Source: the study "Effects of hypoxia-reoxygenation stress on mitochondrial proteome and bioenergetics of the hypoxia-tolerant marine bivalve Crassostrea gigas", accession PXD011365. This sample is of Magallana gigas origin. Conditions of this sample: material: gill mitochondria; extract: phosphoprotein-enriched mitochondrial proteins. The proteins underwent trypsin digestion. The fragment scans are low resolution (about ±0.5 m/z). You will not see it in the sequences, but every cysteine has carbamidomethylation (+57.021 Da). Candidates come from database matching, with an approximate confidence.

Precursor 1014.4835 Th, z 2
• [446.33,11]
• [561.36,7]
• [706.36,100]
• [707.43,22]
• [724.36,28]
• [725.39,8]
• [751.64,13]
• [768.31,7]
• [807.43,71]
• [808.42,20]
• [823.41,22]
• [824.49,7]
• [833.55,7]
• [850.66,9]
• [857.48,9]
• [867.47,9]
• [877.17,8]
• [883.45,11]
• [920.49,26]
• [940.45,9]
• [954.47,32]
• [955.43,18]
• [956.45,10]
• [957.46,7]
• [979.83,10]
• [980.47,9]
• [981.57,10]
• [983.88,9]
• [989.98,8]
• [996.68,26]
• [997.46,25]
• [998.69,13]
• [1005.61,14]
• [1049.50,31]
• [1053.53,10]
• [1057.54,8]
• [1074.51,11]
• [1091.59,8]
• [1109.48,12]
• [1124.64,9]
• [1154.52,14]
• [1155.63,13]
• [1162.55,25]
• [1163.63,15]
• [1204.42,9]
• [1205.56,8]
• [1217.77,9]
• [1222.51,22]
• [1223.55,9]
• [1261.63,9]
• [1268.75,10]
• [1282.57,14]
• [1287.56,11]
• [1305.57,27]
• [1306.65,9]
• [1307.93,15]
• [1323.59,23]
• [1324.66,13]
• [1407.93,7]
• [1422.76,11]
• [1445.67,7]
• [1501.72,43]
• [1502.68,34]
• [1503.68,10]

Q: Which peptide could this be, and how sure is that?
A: YFGNTYQTVMVYDTGIR (0.99)

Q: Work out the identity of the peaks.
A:
| m/z | ion |
|---|---|
| 446.33 | y4+ |
| 561.36 | y5+ |
| 724.36 | y6+ |
| 823.41 | y7+ |
| 954.47 | y8+ |
| 1053.53 | y9+ |
| 1154.52 | y10+ |
| 1282.57 | y11+ |
| 1445.67 | y12+ |
| 1074.51 | b9+ |
| 1205.56 | b10+ |
| 706.36 | y6-H2O+ |
| 1057.54 | b9-NH3+ |
| 1287.56 | b11-NH3+ |
| 1005.61 | prec-H2O++ |
| 707.43 | y6-H2O+ 13C |
| 725.39 | y6+ 13C |
| 824.49 | y7+ 13C |
| 955.43 | y8+ 13C |

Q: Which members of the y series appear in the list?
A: y4, y5, y6, y7, y8, y9, y10, y11 and y12.